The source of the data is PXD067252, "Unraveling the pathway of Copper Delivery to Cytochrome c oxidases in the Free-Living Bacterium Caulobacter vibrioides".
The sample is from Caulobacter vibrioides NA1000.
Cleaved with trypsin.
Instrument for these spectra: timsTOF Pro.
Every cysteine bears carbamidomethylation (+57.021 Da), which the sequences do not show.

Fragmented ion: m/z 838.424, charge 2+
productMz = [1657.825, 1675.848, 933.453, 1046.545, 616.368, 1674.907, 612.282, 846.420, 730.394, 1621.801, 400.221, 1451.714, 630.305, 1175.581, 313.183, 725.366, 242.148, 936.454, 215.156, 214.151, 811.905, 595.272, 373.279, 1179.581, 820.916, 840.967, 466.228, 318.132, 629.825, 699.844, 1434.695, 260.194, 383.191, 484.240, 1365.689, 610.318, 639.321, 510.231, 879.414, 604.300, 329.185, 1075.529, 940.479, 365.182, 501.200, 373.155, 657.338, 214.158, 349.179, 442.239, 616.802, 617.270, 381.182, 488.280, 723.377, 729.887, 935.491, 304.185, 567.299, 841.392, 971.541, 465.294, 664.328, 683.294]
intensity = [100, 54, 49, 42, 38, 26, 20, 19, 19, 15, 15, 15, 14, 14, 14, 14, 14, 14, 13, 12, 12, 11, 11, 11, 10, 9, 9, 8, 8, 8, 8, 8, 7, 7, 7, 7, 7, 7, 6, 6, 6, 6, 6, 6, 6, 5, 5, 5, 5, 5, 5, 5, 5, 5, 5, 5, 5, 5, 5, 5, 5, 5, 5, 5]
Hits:
* QIASTELSDDGDALIK 99%
Chemical formula: C70H118N18O29
Monoisotopic mass: 1674.8312 Da
Matched intensity: 34%
Backbone bonds with an ion: 10 of 15
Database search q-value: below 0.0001
Residues the ladder does not order: Q1-I2, G11-A13, I15-K16
Assigned peaks: 260.194 is y2, 373.279 is y3, 616.368 is y6, 846.420 is y8, 933.453 is y9, 1046.545 is y10, 1175.581 is y11, 1434.695 is y14, 242.148 is b2, 313.183 is b3, 400.221 is b4, 630.305 is b6, 383.191 is b4-NH3, 484.240 is b5-NH3, 214.158 is a2, 318.132 is int(STE)